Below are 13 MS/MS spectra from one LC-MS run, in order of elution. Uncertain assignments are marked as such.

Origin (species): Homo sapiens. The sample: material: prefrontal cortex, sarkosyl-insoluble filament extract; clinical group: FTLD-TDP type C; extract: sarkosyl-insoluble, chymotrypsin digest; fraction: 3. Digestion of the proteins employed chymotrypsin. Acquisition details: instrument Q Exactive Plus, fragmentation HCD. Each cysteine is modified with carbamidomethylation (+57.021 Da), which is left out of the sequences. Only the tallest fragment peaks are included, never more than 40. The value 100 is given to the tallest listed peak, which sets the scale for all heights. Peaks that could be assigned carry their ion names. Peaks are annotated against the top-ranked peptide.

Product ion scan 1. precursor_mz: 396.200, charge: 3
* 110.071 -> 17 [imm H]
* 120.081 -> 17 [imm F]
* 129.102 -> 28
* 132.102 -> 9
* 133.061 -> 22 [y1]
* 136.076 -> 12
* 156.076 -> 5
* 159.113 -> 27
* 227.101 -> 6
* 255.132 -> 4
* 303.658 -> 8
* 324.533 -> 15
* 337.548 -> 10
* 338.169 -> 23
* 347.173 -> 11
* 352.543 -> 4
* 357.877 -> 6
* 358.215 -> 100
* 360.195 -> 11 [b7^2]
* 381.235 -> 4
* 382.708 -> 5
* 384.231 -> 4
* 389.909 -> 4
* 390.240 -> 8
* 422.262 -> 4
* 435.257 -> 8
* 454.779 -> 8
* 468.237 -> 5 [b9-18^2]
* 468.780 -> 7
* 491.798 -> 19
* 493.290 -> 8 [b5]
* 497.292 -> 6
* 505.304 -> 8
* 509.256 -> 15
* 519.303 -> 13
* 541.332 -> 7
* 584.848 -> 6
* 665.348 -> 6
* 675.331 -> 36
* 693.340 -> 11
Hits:
1. IGKGHPEFSTN, moderate, 70%

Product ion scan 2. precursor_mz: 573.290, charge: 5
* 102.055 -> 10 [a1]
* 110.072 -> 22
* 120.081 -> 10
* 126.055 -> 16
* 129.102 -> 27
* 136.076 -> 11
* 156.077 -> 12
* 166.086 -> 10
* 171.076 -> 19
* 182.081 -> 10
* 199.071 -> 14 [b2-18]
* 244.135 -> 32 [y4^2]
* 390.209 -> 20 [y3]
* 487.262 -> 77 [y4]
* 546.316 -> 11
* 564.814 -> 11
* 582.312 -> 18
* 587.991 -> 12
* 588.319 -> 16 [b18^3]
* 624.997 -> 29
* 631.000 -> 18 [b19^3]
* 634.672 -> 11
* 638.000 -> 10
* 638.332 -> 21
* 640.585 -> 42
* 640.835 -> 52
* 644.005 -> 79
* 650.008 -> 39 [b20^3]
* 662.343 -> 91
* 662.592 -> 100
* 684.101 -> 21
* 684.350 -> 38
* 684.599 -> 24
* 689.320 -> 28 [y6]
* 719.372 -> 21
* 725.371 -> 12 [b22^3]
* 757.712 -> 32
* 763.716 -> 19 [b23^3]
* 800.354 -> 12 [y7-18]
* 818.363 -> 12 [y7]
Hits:
1. ESSGAGGRRAEGPPRLAIQGPEDSPSRQ, strong, 90%

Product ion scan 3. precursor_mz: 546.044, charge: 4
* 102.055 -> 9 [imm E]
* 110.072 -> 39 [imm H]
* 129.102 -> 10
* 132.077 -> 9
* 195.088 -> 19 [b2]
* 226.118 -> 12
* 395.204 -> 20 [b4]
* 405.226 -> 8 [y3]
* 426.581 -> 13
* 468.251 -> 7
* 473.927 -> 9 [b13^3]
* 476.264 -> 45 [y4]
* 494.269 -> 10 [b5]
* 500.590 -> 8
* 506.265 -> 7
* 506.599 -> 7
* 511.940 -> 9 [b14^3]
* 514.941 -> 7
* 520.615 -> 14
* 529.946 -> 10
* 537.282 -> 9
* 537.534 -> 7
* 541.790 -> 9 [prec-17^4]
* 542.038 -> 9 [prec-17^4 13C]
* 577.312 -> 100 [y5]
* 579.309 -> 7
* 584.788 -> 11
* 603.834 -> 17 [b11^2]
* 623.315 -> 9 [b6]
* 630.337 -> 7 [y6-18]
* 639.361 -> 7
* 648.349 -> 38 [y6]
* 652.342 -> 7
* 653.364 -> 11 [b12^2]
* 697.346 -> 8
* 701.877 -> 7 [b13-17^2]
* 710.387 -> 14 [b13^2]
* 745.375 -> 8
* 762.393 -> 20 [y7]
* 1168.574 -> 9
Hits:
1. HGTVVEGRKIEVNNATARVM, very strong, 99%

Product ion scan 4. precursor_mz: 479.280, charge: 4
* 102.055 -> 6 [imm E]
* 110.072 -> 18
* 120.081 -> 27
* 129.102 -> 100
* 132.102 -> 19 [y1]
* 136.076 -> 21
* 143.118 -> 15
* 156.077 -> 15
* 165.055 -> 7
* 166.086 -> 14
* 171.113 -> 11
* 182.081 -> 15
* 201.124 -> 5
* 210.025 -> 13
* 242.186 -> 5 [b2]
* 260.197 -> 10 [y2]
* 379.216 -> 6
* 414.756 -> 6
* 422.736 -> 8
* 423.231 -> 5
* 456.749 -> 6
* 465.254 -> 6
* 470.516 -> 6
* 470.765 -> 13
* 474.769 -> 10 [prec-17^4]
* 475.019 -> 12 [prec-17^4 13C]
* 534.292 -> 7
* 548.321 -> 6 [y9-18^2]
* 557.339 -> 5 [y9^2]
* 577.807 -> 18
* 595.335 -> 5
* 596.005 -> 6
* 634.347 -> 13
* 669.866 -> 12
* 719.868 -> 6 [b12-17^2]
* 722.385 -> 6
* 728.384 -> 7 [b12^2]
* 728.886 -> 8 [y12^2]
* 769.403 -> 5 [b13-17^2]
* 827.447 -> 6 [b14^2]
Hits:
1. KLKSNDNEERLQVVKL via the M+1 peak, strong, 90%

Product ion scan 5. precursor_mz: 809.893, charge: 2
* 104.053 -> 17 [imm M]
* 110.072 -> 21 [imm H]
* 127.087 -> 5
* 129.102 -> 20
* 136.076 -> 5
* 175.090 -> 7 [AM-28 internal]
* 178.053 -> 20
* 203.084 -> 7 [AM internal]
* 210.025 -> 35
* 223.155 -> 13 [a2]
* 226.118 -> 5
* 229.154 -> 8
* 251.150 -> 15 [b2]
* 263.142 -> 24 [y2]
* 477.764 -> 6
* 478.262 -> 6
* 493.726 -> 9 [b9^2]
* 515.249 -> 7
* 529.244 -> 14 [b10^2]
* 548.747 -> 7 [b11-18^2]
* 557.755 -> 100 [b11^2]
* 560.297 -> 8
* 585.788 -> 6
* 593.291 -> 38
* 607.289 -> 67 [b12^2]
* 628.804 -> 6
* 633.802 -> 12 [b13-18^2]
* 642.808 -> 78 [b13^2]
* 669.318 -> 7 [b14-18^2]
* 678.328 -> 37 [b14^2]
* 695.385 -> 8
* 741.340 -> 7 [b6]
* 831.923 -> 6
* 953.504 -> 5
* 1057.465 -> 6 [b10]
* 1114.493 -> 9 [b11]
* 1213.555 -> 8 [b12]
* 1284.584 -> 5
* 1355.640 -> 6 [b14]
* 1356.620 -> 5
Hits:
1. HIHTHDTSGAGVAAML via the M+1 peak, very strong, 99%

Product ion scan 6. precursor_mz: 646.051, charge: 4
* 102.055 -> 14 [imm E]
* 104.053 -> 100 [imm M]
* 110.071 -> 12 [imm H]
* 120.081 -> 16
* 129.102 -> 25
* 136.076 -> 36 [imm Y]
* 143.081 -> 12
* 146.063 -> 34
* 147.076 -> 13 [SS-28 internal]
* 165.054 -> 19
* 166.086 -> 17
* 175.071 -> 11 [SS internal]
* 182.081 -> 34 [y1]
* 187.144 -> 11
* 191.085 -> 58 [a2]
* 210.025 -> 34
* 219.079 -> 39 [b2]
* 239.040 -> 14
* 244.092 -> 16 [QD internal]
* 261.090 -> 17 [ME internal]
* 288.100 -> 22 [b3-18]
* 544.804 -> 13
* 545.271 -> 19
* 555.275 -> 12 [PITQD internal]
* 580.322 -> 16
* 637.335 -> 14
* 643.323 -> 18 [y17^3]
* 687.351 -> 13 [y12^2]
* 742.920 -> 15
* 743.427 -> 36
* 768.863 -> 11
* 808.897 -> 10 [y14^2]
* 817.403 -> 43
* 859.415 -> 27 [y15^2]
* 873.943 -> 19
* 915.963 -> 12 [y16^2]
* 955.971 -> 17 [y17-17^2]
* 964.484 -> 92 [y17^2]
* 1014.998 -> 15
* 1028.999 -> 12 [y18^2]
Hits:
1. MSSSMEPITQDKRVSQGHNGDLY via the M+1 peak, strong, 90%

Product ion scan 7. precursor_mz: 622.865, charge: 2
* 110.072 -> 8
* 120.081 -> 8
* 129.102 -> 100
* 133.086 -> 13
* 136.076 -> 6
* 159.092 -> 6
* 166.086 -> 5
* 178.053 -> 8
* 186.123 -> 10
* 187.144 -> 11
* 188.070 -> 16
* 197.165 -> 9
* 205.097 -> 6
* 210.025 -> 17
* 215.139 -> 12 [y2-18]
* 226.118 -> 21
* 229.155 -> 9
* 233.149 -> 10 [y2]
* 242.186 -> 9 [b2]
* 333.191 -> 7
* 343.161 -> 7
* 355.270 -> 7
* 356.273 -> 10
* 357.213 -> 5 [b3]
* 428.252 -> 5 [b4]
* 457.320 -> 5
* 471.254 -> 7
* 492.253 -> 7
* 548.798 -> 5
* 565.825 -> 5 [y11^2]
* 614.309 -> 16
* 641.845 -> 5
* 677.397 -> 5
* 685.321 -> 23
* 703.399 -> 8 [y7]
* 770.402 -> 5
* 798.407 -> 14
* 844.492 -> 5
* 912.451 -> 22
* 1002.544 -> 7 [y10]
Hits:
1. LKDAIGEGKVTL via the M+1 peak, strong, 90%

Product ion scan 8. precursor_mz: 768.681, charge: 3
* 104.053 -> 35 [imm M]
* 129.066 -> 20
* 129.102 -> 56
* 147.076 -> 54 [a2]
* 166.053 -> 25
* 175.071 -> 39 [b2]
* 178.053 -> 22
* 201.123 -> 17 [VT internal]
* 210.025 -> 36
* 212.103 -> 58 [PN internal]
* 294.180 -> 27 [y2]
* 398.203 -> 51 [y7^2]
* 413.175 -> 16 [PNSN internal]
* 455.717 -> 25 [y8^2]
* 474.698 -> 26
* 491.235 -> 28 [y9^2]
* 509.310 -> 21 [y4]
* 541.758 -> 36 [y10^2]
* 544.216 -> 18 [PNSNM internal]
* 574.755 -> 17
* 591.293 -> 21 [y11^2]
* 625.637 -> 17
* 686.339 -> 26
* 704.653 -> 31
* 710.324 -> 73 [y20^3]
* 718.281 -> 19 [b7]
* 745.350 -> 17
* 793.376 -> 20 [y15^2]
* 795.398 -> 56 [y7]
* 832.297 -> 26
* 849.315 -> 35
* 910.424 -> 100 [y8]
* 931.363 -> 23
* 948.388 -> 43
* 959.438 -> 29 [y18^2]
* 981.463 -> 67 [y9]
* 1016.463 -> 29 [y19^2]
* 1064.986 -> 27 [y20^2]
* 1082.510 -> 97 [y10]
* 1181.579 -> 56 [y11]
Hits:
1. SSPNSNMSSMVVTAN(deam)GNDSKKF via the M+1 peak, strong, 90%

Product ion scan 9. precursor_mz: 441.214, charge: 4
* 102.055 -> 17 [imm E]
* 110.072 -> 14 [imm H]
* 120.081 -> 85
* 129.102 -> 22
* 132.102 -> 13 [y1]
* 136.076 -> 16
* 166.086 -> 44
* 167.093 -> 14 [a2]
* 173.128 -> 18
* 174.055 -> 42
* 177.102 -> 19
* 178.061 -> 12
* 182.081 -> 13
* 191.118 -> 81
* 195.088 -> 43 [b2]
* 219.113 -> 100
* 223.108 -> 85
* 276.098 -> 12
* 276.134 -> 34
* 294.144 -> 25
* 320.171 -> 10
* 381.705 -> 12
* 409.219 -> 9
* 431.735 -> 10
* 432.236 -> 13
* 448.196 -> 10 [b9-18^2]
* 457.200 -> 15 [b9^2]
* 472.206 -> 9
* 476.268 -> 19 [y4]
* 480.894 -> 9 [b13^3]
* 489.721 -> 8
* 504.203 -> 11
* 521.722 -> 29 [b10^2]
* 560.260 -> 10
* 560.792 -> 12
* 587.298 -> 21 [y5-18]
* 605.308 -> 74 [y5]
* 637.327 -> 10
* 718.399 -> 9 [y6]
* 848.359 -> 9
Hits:
1. GHGM(ox)DRVGSEIERMGL via the M+2 peak, strong, 90%

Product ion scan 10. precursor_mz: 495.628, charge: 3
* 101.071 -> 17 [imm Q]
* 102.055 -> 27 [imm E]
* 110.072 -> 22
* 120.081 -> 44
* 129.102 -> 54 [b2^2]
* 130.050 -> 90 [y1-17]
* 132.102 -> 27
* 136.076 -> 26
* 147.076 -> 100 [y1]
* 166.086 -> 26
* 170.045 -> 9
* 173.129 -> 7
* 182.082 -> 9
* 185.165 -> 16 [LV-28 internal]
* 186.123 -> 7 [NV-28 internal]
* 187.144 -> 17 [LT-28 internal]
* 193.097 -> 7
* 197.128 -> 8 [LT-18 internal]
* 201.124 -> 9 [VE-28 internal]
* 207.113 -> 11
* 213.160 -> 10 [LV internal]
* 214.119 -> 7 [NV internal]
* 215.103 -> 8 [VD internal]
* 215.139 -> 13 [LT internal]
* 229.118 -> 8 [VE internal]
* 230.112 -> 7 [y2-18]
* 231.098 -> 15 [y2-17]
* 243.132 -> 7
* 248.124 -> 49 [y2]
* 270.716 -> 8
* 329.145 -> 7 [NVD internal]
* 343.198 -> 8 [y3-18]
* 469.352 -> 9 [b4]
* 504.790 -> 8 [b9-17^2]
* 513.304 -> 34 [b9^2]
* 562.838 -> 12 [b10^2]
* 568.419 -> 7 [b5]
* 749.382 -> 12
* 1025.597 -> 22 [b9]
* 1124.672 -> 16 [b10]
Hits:
1. KKLVVENVDVLTQ, very strong, 99%

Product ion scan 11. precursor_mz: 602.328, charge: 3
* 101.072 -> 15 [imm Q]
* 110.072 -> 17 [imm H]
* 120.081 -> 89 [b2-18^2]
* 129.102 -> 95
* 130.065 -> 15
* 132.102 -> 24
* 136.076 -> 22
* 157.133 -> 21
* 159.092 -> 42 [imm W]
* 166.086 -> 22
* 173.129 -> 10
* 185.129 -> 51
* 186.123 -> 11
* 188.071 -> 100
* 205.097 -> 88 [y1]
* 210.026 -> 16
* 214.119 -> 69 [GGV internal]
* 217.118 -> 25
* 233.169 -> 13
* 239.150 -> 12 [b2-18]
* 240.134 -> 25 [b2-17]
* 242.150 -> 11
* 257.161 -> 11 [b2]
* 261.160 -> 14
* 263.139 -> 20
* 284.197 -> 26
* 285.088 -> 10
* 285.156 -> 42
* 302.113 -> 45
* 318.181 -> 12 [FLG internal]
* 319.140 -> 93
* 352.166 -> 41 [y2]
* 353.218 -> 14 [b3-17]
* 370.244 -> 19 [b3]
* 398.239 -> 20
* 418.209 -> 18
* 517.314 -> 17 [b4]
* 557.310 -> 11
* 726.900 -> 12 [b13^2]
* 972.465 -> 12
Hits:
1. KQIFLGGVDKHTQFW via the M+1 peak, strong, 90%

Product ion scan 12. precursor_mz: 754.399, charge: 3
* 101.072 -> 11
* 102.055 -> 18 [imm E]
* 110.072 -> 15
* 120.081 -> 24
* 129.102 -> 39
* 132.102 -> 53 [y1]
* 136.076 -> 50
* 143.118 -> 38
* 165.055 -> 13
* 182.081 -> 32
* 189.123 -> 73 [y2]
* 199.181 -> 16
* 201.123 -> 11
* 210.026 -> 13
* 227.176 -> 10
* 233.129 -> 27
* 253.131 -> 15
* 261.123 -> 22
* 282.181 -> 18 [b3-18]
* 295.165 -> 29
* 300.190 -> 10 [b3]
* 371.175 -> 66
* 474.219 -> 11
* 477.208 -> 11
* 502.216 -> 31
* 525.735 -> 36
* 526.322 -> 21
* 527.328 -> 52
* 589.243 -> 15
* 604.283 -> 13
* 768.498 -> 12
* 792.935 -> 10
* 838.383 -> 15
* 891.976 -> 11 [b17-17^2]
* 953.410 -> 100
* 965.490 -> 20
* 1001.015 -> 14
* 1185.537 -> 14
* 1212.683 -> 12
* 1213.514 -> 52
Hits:
1. VSILKEGGKELLSNDESEAAGL via the M+2 peak, weak, 40%
2. VSILKEGGKELLSN(deam)DESEAAGL via the M+1 peak, very weak, 20%
Either deamidation, or the instrument picked a heavier isotope.

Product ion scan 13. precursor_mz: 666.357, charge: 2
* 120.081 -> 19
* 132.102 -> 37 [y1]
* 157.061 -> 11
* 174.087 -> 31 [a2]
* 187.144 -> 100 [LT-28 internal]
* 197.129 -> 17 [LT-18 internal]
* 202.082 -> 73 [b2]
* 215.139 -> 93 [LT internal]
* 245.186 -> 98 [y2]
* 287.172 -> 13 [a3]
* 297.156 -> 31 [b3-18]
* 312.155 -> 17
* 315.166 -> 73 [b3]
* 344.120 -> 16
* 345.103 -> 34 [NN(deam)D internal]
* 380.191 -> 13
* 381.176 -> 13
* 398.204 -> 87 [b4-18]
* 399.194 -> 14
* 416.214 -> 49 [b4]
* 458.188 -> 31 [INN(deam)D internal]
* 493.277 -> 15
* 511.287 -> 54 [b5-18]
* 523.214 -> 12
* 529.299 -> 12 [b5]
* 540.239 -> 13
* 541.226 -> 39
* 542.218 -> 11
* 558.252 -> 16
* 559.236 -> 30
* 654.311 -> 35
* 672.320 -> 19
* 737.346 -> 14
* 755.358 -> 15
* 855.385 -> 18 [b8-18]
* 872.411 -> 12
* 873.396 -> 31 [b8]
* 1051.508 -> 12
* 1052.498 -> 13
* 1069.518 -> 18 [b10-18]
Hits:
1. NSLTINN(deam)DITLL, moderate, 65%
2. NSLTIN(deam)NDITLL, very weak, 30%
Too few site-determining ions to place the modification firmly.